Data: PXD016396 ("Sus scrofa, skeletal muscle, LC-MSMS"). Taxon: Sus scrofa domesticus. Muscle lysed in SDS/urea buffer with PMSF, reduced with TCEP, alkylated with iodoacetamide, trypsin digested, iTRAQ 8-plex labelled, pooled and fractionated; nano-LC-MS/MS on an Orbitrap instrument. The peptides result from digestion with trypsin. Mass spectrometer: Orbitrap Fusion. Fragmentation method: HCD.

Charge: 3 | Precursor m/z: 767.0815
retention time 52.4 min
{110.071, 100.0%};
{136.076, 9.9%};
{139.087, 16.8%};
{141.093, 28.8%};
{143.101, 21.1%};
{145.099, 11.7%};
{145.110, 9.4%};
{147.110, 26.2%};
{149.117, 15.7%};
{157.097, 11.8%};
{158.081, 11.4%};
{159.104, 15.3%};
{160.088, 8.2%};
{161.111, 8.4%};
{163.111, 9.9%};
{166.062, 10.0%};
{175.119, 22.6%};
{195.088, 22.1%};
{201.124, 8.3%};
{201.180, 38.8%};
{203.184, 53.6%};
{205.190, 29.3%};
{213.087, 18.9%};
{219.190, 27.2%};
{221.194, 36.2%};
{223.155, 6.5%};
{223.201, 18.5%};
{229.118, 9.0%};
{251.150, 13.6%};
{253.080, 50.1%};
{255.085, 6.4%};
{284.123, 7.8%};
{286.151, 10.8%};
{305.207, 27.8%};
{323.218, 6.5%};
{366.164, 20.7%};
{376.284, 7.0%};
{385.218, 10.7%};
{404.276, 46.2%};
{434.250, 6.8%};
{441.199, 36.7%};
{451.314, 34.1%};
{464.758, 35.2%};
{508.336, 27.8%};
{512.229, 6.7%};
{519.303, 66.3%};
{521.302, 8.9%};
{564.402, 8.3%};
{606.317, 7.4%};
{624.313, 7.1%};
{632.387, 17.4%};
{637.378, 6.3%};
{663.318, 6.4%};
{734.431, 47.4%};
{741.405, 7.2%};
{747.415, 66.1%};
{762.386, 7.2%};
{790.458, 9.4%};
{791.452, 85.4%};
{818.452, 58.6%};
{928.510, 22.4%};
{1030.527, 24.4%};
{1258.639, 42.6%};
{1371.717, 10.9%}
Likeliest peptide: [iTRAQ8plex]-VDIDAPDIDIHGPEGK[iTRAQ8plex], probability 0.99
Modified residues: an iTRAQ 8-plex tag on the N-terminus and an iTRAQ 8-plex tag on K16 | Precursor mass error: -3.9 ppm | Matched intensity: 57% | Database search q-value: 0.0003 | Observed mass: 2298.223 Da
Peak labels:
| m/z | ion |
|---|---|
| 110.071 | H immonium |
| 195.088 | int(HG) |
| 201.124 | int(DI-CO) |
| 213.087 | int(PD) |
| 223.155 | int(IH-CO) |
| 229.118 | int(DI) |
| 251.150 | int(IH) |
| 284.123 | int(DAP) |
| 376.284 | a1 |
| 404.276 | b1 |
| 441.199 | int(PDID) |
| 451.314 | y1 |
| 464.758 | y6²⁺ |
| 508.336 | y2 |
| 519.303 | b2 |
| 521.302 | y7²⁺ |
| 632.387 | b3 |
| 637.378 | y3 |
| 734.431 | y4 |
| 747.415 | b4 |
| 790.458 | a5 |
| 791.452 | y5 |
| 818.452 | b5 |
| 928.510 | y6 |
| 1030.527 | b7 |
| 1258.639 | b9 |
| 1371.717 | b10 |